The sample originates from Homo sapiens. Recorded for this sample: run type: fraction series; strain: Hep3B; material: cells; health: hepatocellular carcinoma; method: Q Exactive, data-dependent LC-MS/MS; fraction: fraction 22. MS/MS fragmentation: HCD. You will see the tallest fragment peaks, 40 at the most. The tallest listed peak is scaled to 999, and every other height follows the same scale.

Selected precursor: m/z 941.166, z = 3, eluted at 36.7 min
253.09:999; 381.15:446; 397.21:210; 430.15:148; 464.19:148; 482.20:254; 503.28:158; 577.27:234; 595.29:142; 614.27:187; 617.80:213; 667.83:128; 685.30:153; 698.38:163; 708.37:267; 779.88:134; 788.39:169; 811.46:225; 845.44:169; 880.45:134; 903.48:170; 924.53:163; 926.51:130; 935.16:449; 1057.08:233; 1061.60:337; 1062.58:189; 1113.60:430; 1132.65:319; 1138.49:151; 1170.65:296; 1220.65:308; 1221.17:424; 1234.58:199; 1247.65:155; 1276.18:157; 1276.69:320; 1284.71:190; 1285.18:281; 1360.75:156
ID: DHQTILFNHGAVQNIAHLLTSLSYK at M+1
Certainty: 90%
Chemical formula: C127H198N36O37
Theoretical neutral mass: 2819.4719 Da
Bond coverage: 14 of 24
Protein's organism: Homo sapiens
Ions assigned:
- b2, 253.09
- b3, 381.15
- y3, 397.21
- b4-H2O, 464.19
- b4, 482.20
- b5-H2O, 577.27
- b5, 595.29
- b11(2+), 617.80
- y6, 698.38
- b6, 708.37
- b14-NH3(2+), 779.88
- b14(2+), 788.39
- y7, 811.46
- b16(2+), 880.45
- y8, 924.53
- y17(2+), 926.51
- prec-NH3(3+), 935.16
- y19(2+), 1057.08
- y9, 1061.60
- y20(2+), 1113.60
- y10, 1132.65
- b11, 1234.58
- b23-NH3(2+), 1247.65
- y23-NH3(2+), 1276.18
- y23-NH3(2+) isotope, 1276.69
- y23(2+), 1284.71